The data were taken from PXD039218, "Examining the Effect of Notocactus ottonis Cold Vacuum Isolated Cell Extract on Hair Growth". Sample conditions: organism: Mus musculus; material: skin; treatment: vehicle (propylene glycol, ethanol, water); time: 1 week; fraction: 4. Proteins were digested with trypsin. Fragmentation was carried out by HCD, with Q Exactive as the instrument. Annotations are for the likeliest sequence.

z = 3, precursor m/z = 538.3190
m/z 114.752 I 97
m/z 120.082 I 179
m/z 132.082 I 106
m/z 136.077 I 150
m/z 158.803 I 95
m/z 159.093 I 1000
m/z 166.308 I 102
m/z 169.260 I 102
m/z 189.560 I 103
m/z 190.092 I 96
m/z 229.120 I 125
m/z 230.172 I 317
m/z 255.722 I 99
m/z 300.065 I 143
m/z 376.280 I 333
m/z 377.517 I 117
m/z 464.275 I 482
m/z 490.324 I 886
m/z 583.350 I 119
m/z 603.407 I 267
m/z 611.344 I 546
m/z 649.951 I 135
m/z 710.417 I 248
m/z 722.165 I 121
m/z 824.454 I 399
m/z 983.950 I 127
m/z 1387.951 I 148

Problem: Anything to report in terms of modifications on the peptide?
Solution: Yes, this peptide has a TMT 6/10/11-plex tag on the N-terminus and a TMT 6/10/11-plex tag on K9.

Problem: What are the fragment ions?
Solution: 376.28 (y1 +K[+229.1629]), 490.32 (y2 +N), 603.41 (y3 +I), 464.28 (b2 +[+229.1629]-YA), 611.34 (b3 +F), 710.42 (b4 +V), 824.45 (b5 +N), 583.35 (a3), 120.08 (imm(F)), 136.08 (imm(Y)), 159.09 (imm(W)), 230.17 (cleaved tag)

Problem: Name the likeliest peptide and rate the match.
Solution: [+229.1629]-YAFVNWINK[+229.1629]
Reliability: 0.99
Other contenders: none found

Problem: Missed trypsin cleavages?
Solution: None.

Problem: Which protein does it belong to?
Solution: Plastin-2 (Lcp1, Q61233, Mus musculus), residues 124 to 132; it is shared, with other genes numbering 1.

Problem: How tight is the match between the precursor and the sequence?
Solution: The mass error is +10.7 ppm, as the calculated m/z is 538.3132.